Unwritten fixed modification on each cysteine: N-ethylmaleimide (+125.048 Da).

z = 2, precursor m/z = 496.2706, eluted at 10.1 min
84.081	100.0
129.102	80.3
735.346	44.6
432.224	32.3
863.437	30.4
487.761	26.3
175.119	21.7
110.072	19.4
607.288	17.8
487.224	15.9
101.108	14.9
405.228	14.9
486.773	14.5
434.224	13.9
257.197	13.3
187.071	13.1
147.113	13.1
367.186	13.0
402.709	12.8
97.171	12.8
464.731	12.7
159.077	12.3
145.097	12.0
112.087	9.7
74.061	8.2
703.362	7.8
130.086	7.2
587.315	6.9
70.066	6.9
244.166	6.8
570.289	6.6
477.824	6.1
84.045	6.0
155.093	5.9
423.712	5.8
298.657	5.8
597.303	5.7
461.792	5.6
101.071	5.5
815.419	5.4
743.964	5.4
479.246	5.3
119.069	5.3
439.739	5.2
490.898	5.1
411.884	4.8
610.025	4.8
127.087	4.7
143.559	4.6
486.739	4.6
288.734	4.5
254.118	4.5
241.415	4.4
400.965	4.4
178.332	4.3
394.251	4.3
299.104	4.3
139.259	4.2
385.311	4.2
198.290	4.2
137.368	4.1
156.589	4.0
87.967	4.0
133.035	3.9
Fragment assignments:
175.119,y1 +R
405.228,y3 +VM
607.288,y5 +SD
735.346,y6 +Q
863.437,y7 +K
432.224,y7^2+
257.197,b2 +KK
587.315,b5 +QSD
423.712,y7-NH3^2+
570.289,b5-NH3
101.108,a1
487.761,precursor-NH3^2+
84.045,Imm-Q-NH3
84.081,Imm-K-NH3
101.071,Imm-Q
112.087,Imm-R-NH3
Top hit: KKQSDVMR (confidence 99%)
Molecular formula: C40H74N14O13S
Monoisotopic mass: 990.5280 Da
Explained intensity: 46%
Bonds covered: 5 of 7
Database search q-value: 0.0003
Protein match: Large ribosomal subunit protein eL15 (RpL15, O17445)
Residues: 13-20
Species: Drosophila melanogaster
Residues the ladder does not order: S4-D5, V6-M7

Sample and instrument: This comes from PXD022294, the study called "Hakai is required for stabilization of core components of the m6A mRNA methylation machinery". The sample was prepared from Drosophila melanogaster. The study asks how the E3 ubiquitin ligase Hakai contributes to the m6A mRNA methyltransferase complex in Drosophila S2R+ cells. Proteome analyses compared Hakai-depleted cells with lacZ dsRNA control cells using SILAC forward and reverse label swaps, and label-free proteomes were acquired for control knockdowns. Conditions of this sample: strain: S2R+; material: cells; genotype: control knockdown (lacZ dsRNA). The sample was digested using trypsin. Mass spectrometer Q Exactive Plus, fragmentation HCD.